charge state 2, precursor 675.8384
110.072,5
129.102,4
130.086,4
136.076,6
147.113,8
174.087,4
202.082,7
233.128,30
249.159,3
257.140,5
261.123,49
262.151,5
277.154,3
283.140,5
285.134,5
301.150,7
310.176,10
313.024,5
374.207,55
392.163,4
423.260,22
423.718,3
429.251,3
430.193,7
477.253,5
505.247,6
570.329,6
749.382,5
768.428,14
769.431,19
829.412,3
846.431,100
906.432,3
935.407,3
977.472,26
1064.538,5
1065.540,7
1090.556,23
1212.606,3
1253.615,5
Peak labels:
262.151 y2 +SR
749.382 y7
846.431 y8 +P
423.718 y8^2+
977.472 y9 +M
1090.556 y10 +L
1253.615 y11 +Y
261.123 b2 +PY
374.207 b3 +L
505.247 b4 +M
829.412 y8-NH3
233.128 a2
477.253 a4
249.159 internal YL-CO
277.154 internal YL
136.076 immonium Y
First choice: PYLMPASSLESR
Confidence: 99%
Modifications: none; Elemental formula: C59H95N15O19S; Calculated monoisotopic mass: 1349.6649 Da; Share of listed intensity explained: 66%; Bond coverage: 6 of 11; Residues whose order the peaks leave open: A6-E10, S11-R12

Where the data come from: The biological material was derived from Homo sapiens. Peptides were fragmented with HCD.